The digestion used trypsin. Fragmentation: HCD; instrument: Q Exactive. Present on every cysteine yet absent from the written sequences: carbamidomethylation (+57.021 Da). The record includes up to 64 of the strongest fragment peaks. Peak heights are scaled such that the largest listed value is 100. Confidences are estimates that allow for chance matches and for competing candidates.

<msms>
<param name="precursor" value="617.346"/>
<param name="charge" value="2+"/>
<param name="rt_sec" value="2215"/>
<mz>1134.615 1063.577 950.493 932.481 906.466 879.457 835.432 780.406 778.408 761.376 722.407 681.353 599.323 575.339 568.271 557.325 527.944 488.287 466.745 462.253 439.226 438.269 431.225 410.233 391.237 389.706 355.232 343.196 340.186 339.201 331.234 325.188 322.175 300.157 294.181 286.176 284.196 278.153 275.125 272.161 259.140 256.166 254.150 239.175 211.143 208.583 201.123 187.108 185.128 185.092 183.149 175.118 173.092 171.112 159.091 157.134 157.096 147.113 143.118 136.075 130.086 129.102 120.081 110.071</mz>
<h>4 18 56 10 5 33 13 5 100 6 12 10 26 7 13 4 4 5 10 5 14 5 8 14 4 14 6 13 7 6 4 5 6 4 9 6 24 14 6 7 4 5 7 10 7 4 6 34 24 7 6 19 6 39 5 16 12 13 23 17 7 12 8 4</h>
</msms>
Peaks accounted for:
175.118,y1 +R
439.226,y3 +YT
568.271,y4 +E
681.353,y5 +I
778.408,y6 +P
389.706,y6 2+
879.457,y7 +T
950.493,y8 +A
1063.577,y9 +I
1134.615,y10 +A
171.112,b2 +VA
284.196,b3 +I
355.232,b4 +A
259.140,y2-NH3
761.376,y6-NH3
431.225,y7-H2O 2+
932.481,y8-H2O
466.745,y8-H2O 2+
438.269,b5-H2O
143.118,a2
157.134,int AI-CO
173.092,int AT
183.149,int PI-CO
185.128,int AI
211.143,int PI
256.166,int AIA
286.176,int IAT
322.175,int PIE-H2O
340.186,int PIE
136.075,immonium Y
Peptide candidates: {"VAIATPIEYTR": "very high, 99%"}
PTMs: none
Molecular formula: C56H92N14O17
Explained intensity: 63%
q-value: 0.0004
Neutral mass: 1232.677 Da
Order not fixed by the main ion series: Y9-T10